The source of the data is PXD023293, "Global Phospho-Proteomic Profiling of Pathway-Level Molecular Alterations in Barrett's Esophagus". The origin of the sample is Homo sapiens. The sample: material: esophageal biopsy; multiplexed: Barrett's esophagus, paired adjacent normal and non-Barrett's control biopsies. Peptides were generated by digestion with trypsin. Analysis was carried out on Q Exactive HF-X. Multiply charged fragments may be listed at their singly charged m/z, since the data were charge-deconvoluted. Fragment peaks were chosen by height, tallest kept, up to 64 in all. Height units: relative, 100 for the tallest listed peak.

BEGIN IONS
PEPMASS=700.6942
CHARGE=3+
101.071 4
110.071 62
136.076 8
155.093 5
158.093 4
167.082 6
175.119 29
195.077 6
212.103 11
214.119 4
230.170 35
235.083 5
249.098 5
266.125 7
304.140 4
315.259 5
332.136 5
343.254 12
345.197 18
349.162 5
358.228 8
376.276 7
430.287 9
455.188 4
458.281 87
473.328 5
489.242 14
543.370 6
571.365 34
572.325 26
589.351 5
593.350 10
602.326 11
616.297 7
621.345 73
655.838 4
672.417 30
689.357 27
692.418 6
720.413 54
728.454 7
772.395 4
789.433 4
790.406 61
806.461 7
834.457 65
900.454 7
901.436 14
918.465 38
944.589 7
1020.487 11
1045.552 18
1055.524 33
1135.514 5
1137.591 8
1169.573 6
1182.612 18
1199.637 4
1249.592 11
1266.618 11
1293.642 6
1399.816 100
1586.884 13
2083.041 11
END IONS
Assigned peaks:
mz,ion
175.119,y1 +R
489.242,y4 +GQE
602.326,y5 +L
689.357,y6 +S
790.406,y7 +T
918.465,y8 +Q
1055.524,y9 +H
1169.573,y10 +N
1266.618,y11 +P
345.197,b1 +[TMT6plex]-D
458.281,b2 +L
621.345,b3 +Y
720.413,b4 +V
834.457,b5 +N
1045.552,b7 +PN
1182.612,b8 +H
655.838,b9(2+) +Q
158.093,y1-NH3
772.395,y7-H2O
900.454,y8-H2O
901.436,y8-NH3
1249.592,y11-NH3
1293.642,b9-NH3
430.287,a2
593.350,a3
692.418,a4
806.461,a5
212.103,NP internal
214.119,VN internal
266.125,HQ internal
349.162,PNH internal
101.071,imm(Q)
110.071,imm(H)
136.076,imm(Y)
230.170,whole tag
Plausible peptides: {"[TMT6plex]-DLYVNPNHQTSLGQER": "firm"}
Calculated mass: 2099.0599 Da
Bond coverage: 13 of 15
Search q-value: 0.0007
Protein: Brefeldin A-inhibited guanine nucleotide-exchange protein 2 (ARFGEF2, Q9Y6D5)
Observed mass: 2099.061 Da
Order taken from the database: G13-E15